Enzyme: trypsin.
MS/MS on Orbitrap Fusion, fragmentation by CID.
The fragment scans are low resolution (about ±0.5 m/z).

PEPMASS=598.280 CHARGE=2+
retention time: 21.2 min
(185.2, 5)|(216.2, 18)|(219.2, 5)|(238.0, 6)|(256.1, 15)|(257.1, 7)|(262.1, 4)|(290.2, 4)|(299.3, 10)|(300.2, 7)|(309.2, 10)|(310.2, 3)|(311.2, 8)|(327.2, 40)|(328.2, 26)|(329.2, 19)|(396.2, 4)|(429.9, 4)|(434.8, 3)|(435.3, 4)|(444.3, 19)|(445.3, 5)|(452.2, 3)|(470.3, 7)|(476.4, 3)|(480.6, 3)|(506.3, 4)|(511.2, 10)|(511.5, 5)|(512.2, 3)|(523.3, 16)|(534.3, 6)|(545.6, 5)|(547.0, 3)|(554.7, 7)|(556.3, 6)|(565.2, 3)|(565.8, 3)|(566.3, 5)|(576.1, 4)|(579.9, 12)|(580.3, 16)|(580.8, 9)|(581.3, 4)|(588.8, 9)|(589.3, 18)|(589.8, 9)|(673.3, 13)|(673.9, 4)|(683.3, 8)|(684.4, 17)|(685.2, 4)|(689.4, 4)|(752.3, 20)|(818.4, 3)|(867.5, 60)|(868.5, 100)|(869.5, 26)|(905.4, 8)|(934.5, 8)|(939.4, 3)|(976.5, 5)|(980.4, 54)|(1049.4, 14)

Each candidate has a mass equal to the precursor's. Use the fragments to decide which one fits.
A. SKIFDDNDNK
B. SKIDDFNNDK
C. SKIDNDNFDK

The answer is C.

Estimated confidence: 0.99
Explained peaks:
262.1 → y2
523.3 → y4
752.3 → y6
867.5 → y7
980.4 → y8
216.2 → b2
329.2 → b3
444.3 → b4
673.3 → b6
934.5 → b8
1049.4 → b9
506.3 → y4-NH3
311.2 → b3-H2O
589.3 → precursor-H2O^2
445.3 → b4 isotope